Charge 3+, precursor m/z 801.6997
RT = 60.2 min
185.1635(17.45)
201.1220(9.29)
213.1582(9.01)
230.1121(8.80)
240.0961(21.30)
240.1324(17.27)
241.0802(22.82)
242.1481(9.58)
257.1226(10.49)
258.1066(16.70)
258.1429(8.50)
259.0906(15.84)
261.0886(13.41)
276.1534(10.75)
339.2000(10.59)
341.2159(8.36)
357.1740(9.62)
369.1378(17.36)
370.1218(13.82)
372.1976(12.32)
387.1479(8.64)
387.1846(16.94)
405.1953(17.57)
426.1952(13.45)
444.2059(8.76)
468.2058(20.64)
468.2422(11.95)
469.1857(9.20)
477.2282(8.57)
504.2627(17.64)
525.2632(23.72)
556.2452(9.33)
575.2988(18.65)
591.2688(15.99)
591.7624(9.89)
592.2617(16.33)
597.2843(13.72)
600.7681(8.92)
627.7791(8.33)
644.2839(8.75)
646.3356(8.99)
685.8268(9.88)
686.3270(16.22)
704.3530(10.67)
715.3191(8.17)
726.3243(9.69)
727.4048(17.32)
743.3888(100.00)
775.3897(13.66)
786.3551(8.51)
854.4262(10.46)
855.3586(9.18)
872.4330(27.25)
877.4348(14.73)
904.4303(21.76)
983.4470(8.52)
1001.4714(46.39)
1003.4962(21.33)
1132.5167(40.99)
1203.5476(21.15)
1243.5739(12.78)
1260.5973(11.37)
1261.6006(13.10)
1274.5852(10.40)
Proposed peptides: {"QEEVKEEEQAAMEEPAAVEEK": "99%"}
Modifications: none; Calculated mass: 2402.0795 Da; Precursor error: -0.9 ppm; Explained intensity: 65%; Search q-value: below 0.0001; Species: Sparus aurata; Observed mass: 2402.077 Da
Marked peaks: 276.1534 [y2], 405.1953 [y3], 504.2627 [y4], 575.2988 [y5], 646.3356 [y6], 743.3888 [y7], 372.1976 [y7 2+], 872.4330 [y8], 1001.4714 [y9], 1132.5167 [y10], 1203.5476 [y11], 1274.5852 [y12], 258.1066 [b2], 387.1479 [b3], 600.7681 [b10 2+], 258.1429 [y2-H2O], 387.1846 [y3-H2O], 854.4262 [y8-H2O], 240.0961 [b2-H2O], 241.0802 [b2-NH3], 369.1378 [b3-H2O], 370.1218 [b3-NH3], 468.2058 [b4-H2O], 469.1857 [b4-NH3], 597.2843 [b5-NH3], 726.3243 [b6-NH3], 855.3586 [b7-NH3], 556.2452 [b9-H2O 2+], 591.7624 [b10-H2O 2+], 627.7791 [b11-NH3 2+], 230.1121 [a2], 240.1324 [int PAA], 242.1481 [int AAV], 259.0906 [int EE], 261.0886 [int ME], 339.2000 [int PAAV], 468.2422 [int PAAVE]
Probable second peptide in the scan: VLQQEVEAINGSADK/2 at m/z 800.91, with 213.1582 [b2], 341.2159 [b3], 477.2282 [y5], 591.2688 [y6], 704.3530 [y7], 775.3897 [y8], 904.4303 [y9], 1003.4962 [y10], 1260.5973 [y12]

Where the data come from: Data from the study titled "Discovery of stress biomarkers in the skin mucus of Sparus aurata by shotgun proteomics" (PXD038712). Species of origin: Sparus aurata. Sample details: material: skin mucus; treatment: hypoxia. Enzymatic digestion was performed using trypsin. Recorded on Q Exactive.